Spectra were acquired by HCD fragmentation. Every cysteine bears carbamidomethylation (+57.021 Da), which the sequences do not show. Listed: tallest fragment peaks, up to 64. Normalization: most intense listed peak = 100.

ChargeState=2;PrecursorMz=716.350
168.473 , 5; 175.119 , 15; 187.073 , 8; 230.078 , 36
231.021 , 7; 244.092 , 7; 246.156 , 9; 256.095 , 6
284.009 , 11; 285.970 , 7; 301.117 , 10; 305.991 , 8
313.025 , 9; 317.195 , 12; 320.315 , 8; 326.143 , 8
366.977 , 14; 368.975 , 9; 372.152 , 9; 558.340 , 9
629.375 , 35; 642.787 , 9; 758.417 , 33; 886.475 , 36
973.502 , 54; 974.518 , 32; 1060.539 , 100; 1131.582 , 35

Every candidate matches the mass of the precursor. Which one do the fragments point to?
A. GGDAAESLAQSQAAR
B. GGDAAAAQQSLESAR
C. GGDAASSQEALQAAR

The peptide is GGDAASSQEALQAAR (C). The number of matched b and y ions is 8 for A, 7 for B and 13 for C.

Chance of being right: 0.99
Peak identities: 175.119 y1 | 246.156 y2 | 317.195 y3 | 558.340 y5 | 629.375 y6 | 758.417 y7 | 886.475 y8 | 973.502 y9 | 1060.539 y10 | 1131.582 y11 | 230.078 b3 | 301.117 b4 | 372.152 b5 | 187.073 DA internal | 244.092 GDA internal